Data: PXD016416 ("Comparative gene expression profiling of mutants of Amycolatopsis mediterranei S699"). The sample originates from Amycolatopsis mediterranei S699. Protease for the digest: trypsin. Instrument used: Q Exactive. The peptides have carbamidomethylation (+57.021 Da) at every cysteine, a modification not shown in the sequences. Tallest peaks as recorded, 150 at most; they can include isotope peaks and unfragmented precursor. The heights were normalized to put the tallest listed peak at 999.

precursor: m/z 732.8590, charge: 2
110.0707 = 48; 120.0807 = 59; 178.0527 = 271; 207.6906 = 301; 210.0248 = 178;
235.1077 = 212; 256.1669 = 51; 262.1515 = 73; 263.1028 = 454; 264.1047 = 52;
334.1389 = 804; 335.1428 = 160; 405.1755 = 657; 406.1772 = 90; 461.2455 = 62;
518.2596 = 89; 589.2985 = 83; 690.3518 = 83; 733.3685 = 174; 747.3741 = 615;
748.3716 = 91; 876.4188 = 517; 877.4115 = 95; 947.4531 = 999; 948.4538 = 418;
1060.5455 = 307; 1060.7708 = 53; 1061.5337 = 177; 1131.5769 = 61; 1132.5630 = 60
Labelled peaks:
y(2)+ 262.15
y(4)+ 461.25
y(6)+ 690.35
y(7)+ 747.37
y(9)+ 947.45
y(10)+ 1060.55
y(11)+ 1131.58
b(2)+ 263.10
b(3)+ 334.14
b(4)+ 405.18
b(5)+ 518.26
b(6)+ 589.30
b(9)+ 876.42
a(2)+ 235.11
int AAI 256.17
imm. F 120.08
b(2)+ isotope 264.10
b(3)+ isotope 335.14
b(4)+ isotope 406.18
y(7)+ isotope 748.37
y(9)+ isotope 948.45
Candidate: DFAAIAEGTQAQSR
Assignment confidence: 0.99
Chemical formula: C61H97N19O23
Precursor mass error: +2.0 ppm
Matched intensity: 81%
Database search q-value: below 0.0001
Species: Amycolatopsis mediterranei